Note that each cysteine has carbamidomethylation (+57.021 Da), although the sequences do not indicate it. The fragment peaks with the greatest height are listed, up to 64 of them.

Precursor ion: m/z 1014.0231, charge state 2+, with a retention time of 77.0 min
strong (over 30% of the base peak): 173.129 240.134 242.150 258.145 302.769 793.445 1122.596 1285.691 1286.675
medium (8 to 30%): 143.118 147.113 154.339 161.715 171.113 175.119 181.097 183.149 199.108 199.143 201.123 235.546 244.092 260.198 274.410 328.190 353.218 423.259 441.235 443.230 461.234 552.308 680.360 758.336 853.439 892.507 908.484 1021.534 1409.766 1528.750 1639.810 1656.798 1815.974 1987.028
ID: GLSIQDQYTEVLQEYLK [very strong]
PTMs: none
Molecular formula: C91H143N21O31
Calculated monoisotopic mass: 2026.0259 Da
Mass error: +2.8 ppm
Cleavages seen: 13 of 16
Neutral mass: 2026.032 Da
Matched peaks:
a2 143.12
y1 147.11
b2 171.11
internal LS-CO 173.13
internal LS 201.12
b3-H2O 240.13
internal IQ 242.15
internal QD 244.09
b3 258.15
y2 260.20
b4-H2O 353.22
y3 423.26
y4 552.31
y5 680.36
y6 793.45
y7 892.51
y9 1122.60
y10 1285.69
y12 1528.75
y13-NH3 1639.81
y13 1656.80

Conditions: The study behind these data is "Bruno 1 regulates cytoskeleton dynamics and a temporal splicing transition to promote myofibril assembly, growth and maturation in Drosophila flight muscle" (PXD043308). Sample source (organism): Drosophila melanogaster. The sample was digested using trypsin. Tandem mass spectra were obtained on Q Exactive HF by means of HCD fragmentation.